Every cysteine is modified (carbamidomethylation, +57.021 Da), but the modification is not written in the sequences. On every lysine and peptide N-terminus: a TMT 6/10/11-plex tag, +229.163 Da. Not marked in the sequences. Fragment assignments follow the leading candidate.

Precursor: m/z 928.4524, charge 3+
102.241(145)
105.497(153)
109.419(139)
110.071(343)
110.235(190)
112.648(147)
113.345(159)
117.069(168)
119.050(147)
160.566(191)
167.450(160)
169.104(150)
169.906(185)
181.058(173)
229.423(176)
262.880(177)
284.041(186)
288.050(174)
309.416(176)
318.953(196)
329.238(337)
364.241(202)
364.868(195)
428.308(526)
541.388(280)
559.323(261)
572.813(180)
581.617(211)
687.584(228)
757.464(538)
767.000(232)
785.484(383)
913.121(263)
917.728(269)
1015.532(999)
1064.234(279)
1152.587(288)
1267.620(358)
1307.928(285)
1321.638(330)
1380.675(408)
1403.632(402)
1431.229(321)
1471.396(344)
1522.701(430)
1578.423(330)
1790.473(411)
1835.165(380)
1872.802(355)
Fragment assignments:
mz,ion
559.323,y5
785.484,y7 +LL
1015.532,y9 +DD
1152.587,y10 +H
1267.620,y11 +D
329.238,b1 +V
428.308,b2 +V
541.388,b3 +I
757.464,b5 +TD
1403.632,b11
110.071,immonium H
Sequence: VVITDEGDDDDLDHDDLLAEAIR (90%)
Share of listed intensity explained: 35% | Backbone bonds with an ion: 10 of 22 | Protein's organism: Mytilus galloprovincialis

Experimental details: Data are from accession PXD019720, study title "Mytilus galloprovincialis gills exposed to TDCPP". Sample from Mytilus galloprovincialis. The sample: run type: fraction series; material: gills; mixed conditions: control, solvent control (acetone) and TDCPP 10 µg/L at 7 and 28 days; extract: high pH reversed-phase peptide fraction; fraction: fraction 1. The digesting enzyme was trypsin. Acquisition instrument: LTQ Orbitrap Elite.